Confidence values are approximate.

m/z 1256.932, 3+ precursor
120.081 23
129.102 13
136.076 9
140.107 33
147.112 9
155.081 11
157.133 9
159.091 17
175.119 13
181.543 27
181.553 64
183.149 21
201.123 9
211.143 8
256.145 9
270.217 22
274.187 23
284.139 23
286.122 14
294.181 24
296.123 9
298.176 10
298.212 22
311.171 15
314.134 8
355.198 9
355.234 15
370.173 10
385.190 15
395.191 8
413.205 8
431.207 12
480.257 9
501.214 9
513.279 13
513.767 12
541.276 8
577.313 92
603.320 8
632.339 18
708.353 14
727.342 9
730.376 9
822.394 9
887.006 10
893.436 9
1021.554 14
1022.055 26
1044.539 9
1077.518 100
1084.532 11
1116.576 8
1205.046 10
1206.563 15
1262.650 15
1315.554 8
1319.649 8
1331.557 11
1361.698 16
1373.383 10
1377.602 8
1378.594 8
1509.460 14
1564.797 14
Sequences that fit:
1. KIGYNPD(cam)TVAFVPISGWNGDNM(ox)LEPSANMPWFK (30%)
2. K(cam)IGYNPDTVAFVPISGWNGDNM(ox)LEPSANMPWFK (5%)
Precursor neutral mass: 3767.774 Da
Annotated peaks for the leading candidate: [(120.081, "immonium F"), (129.102, "y(1)-H2O+"), (136.076, "immonium Y"), (147.112, "y(1)+"), (159.091, "immonium W"), (294.181, "y(2)+"), (296.123, "int(EPS-H2O)"), (298.176, "int(PIS)"), (314.134, "int(EPS)"), (355.198, "int(PISG)"), (370.173, "int(PSAN)"), (431.207, "int(PWF)"), (480.257, "y(3)+"), (501.214, "int(PSANM)"), (541.276, "int(PISGW)"), (577.313, "y(4)+"), (708.353, "y(5)+"), (730.376, "b(13)++"), (822.394, "y(6)+"), (893.436, "y(7)+"), (1077.518, "y(9)+"), (1116.576, "b(10)+"), (1206.563, "y(10)+"), (1319.649, "y(11)+")]

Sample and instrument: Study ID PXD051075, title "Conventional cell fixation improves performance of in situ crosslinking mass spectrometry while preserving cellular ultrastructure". Species in the dataset: Escherichia coli and Homo sapiens. The study tests whether pre-fixing cells with 4% formaldehyde, optionally followed by Triton X-100 permeabilization, preserves cell structure and improves in situ protein labeling and crosslinking for crosslinking mass spectrometry. These runs are monovalent NHS-ester labeling experiments in A549 lung carcinoma cells, comparing live cells with formaldehyde-fixed and fixed plus permeabilized cells, to measure the percent of the proteome labeled. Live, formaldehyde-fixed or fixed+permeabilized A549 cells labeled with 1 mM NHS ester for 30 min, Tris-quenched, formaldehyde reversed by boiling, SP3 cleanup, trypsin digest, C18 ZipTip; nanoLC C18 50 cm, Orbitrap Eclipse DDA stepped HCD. Digestion enzyme: trypsin. Acquisition details: instrument Orbitrap Eclipse, fragmentation HCD.